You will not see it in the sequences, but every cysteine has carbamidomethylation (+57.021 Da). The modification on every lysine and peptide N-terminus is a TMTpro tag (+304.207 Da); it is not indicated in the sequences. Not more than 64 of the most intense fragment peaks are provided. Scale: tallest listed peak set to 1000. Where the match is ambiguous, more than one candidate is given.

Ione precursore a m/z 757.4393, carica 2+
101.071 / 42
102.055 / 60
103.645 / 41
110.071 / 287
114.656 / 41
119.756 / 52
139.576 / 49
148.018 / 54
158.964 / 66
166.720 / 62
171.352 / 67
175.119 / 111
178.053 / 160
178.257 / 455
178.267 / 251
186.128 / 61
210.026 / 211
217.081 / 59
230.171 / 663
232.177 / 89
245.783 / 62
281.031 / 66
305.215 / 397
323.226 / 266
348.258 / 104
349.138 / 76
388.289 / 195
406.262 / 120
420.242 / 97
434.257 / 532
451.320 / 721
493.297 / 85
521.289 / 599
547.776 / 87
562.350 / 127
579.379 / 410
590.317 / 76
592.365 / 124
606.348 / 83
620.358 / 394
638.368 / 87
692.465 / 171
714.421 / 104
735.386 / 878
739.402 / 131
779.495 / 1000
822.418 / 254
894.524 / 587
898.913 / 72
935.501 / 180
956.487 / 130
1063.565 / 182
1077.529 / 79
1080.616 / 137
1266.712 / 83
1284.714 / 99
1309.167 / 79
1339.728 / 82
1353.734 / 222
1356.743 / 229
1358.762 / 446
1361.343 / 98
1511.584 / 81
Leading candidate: ESVN(deam)SIQK - 0.99
Calculated monoisotopic mass: 1512.8645 Da
Matched intensity: 54%
Bond coverage: 7 of 7
Source protein: Carnitine O-acetyltransferase (Crat, P47934)
Taxon: Mus musculus
Precursor neutral mass: 1512.864 Da
Ions assigned: 101.071 = Imm-Q; 102.055 = Imm-E; 305.215 = whole tag; 406.262 = a1+; 434.257 = b1+; 451.320 = y1+; 493.297 = a2+; 521.289 = b2+; 562.350 = y2-NH3+; 579.379 = y2+; 592.365 = a3+; 620.358 = b3+; 692.465 = y3+; 735.386 = b4+; 779.495 = y4+; 822.418 = b5+; 894.524 = y5+; 935.501 = b6+; 1063.565 = b7+; 1080.616 = y7+

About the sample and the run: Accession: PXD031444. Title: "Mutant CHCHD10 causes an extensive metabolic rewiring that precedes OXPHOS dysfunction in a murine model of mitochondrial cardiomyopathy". Taxonomy: Mus musculus. Sample conditions: material: heart. Protease: trypsin. MS2 spectra: HCD, acquired on Orbitrap Fusion Lumos.